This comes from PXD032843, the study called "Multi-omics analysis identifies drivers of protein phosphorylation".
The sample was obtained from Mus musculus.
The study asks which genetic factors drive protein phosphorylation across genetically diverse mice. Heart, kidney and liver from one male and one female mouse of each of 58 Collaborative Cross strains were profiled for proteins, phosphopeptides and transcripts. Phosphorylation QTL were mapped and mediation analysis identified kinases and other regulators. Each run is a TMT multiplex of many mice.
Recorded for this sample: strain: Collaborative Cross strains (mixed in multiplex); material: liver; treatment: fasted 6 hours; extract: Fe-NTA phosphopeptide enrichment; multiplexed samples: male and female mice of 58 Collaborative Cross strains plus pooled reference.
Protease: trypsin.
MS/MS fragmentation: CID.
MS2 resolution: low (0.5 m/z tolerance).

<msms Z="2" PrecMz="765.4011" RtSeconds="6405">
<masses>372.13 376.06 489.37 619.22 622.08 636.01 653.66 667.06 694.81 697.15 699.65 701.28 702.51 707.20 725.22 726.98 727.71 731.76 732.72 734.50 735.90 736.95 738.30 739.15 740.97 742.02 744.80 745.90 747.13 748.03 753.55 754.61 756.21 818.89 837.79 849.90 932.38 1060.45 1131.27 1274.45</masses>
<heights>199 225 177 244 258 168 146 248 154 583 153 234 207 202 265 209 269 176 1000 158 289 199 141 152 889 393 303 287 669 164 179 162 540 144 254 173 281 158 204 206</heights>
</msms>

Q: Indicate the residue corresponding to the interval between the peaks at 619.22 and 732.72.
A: Gap 113.50: leucine or isoleucine (L/I), residue mass 113.08.

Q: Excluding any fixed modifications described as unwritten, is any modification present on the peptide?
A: Yes, the peptide bears a TMT 6/10/11-plex tag on the N-terminus, phosphorylation on S4, carbamidomethylation on C5 and a TMT 6/10/11-plex tag on K9.

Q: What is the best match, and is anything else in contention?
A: (+229.16)-AAVS(+79.97)C(+57.02)LWGK(+229.16) (strong)

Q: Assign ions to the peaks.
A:
372.13: b2
376.06: y1
619.22: y3
732.72: y4
756.21: parent-H2O++
1060.45: y7-H3PO4

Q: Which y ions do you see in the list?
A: y1, y3 and y4.

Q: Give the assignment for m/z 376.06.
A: The peak at m/z 376.06 belongs to y1, i.e. the last residue (K), charge 1+.